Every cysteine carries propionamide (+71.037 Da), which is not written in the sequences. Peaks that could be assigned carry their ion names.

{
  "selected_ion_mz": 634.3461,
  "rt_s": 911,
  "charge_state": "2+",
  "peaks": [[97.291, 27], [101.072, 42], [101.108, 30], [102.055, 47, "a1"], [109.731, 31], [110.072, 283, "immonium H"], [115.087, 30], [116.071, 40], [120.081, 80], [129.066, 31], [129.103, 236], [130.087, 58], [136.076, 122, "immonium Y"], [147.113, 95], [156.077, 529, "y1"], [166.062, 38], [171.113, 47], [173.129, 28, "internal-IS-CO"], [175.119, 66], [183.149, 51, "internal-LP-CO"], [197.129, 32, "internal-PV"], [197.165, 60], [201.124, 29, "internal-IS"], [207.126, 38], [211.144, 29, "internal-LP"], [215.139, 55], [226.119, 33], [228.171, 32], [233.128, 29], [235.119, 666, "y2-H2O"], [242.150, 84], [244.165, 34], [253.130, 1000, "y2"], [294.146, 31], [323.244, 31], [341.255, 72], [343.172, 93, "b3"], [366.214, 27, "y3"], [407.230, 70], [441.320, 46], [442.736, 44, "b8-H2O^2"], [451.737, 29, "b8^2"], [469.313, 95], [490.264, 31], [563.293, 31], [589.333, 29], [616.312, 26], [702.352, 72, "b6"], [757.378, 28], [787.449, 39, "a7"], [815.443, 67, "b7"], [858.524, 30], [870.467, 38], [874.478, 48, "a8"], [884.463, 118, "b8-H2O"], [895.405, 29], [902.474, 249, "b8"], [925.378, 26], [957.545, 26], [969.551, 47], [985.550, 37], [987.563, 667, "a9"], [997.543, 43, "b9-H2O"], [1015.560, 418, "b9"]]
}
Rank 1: EGRPVYISLPH [almost certain]
Modified residues: none
Elemental formula: C58H90N16O16
Error: +4.4 ppm
Backbone bonds with an ion: 6 of 10
Protein match: Platelet glycoprotein 4 (CD36, P16671)
Protein's organism: Homo sapiens
Observed mass: 1266.678 Da
Termini: one end was not made by the enzyme
Order not fixed by the main ion series: E1-R3, P4-Y6

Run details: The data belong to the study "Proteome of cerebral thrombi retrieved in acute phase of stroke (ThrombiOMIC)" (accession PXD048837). Sample source (organism): Homo sapiens. Proteins were digested with trypsin. The fragmentation method was HCD, and the measurements were made on Q Exactive.